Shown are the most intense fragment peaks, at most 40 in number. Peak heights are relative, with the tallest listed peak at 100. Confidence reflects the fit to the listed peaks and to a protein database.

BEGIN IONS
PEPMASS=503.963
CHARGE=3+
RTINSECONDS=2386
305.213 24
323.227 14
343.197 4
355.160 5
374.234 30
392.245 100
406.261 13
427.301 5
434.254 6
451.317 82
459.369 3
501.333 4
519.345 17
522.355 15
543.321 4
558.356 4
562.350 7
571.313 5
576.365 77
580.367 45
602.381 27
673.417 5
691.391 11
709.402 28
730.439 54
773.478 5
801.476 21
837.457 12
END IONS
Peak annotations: 451.317 [y1], 709.402 [y3], 837.457 [y5], 406.261 [b1], 519.345 [b2], 576.365 [b3], 673.417 [b4], 730.439 [b5], 801.476 [b6], 562.350 [y2-H2O], 691.391 [y3-H2O], 501.333 [b2-H2O], 558.356 [b3-H2O], 773.478 [a6], 355.160 [PGAE internal], 305.213 [intact tag]
Leading candidate: [+304.2071]-TLGPGAEEK[+304.2071] (prob. 0.99)
Monoisotopic mass: 1508.8696 Da
Share of listed intensity explained: 59%
From protein: Pleckstrin homology domain-containing family A member 5 (PLEKHA5, Q9HAU0)
Residues: 483-491
Protein's organism: Homo sapiens

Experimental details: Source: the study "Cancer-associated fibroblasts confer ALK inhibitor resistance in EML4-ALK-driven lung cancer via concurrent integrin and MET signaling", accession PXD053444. Biological source: Homo sapiens. Conditions of this sample: run type: fraction series; extract: whole proteome (no phospho-enrichment); tmt channels: vehicle (DMSO) or ALK inhibitor (AL1), monoculture or coculture with fibroblasts, 4 replicates each; fraction: 12. For digestion, trypsin was used. Mass spectrometer used: Q Exactive.